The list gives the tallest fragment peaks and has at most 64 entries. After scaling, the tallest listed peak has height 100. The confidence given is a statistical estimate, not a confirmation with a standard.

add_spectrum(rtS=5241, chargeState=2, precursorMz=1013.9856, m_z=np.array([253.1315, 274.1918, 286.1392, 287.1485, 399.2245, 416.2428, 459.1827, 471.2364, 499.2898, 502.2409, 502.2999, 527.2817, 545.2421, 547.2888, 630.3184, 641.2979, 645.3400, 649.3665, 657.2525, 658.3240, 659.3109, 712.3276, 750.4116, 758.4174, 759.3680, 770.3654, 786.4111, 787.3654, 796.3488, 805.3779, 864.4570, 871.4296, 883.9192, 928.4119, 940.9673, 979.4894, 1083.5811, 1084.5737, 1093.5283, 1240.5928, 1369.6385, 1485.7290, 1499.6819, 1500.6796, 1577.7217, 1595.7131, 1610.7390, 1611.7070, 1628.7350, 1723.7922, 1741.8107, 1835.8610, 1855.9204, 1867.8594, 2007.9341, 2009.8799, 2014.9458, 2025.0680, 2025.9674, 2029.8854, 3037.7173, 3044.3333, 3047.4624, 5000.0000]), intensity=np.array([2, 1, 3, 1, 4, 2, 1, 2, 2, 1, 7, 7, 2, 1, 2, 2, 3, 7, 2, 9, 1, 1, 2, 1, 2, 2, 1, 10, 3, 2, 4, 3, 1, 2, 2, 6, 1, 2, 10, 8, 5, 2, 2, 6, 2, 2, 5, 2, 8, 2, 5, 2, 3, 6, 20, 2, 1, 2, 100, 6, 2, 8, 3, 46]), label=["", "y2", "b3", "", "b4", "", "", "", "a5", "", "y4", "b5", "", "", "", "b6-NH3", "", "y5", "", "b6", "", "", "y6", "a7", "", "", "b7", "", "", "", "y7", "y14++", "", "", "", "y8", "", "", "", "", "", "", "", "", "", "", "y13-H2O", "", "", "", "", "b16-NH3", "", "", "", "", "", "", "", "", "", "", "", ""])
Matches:
#1 GDILQMKFDDNTFDIVR - probable, 90%
Theoretical neutral mass: 2025.9830 Da
Share of listed intensity explained: 18%
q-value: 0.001
Neutral mass: 2025.957 Da

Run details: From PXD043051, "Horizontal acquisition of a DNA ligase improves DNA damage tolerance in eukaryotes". The sample comes from Adineta vaga. Bdelloid rotifer Adineta vaga was exposed to X-ray radiation and its soluble proteome was compared with non-irradiated animals at several times after irradiation. The aim was to find proteins induced by ionizing radiation, such as a horizontally acquired DNA ligase. Conditions of this sample: material: whole animal soluble protein extract. The proteins were cleaved with trypsin. Measurements were performed with timsTOF Pro as the instrument.